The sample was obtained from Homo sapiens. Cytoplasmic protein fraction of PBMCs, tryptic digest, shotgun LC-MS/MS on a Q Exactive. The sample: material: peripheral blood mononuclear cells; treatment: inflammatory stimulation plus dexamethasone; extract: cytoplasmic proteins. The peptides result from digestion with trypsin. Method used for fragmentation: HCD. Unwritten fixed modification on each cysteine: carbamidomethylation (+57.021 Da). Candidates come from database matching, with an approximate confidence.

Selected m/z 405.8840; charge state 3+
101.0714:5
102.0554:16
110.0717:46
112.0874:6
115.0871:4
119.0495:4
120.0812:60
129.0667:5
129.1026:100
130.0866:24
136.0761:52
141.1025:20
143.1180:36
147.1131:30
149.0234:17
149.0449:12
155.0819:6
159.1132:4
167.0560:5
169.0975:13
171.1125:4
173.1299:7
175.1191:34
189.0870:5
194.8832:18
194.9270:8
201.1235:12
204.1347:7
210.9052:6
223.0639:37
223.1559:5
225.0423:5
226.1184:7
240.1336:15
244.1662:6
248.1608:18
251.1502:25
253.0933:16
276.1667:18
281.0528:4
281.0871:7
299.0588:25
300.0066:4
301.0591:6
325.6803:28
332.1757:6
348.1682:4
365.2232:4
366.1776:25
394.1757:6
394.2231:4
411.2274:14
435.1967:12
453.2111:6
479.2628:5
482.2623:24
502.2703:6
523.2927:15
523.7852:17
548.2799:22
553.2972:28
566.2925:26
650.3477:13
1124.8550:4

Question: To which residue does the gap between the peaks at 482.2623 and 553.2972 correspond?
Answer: The distance between the peaks is 71.0349, which fits the residue mass of alanine (A), 71.0371.

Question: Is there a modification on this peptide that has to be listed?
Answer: No, none.

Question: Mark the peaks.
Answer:
  147.1131 y1+
  248.1608 y2+
  411.2274 y3+
  482.2623 y4+
  553.2972 y5+
  650.3477 y6+
  325.6803 y6++
  251.1502 b2+
  366.1776 b3+
  479.2628 b4+
  240.1336 b4++
  566.2925 b5+
  332.1757 b6++
  129.1026 y1-H2O+
  130.0866 y1-NH3+
  348.1682 b3-H2O+
  548.2799 b5-H2O+
  223.1559 a2+
  453.2111 internal-HDLS
  110.0717 imm. H
  136.0761 imm. Y

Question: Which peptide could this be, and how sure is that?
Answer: LHDLSPAAYTK
Confidence: confident, 99%

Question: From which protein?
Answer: Nuclear factor of activated T-cells, cytoplasmic 1 (NFATC1, O95644), residues 768 to 778.

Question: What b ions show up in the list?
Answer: b2, b3, b4, b5 and b6.

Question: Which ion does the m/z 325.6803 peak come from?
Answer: The signal at m/z 325.6803 corresponds to y6++, namely the last 6 residues (PAAYTK), charge 2+.

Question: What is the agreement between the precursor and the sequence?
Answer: Theoretical m/z = 405.8838, thus error = +0.5 ppm.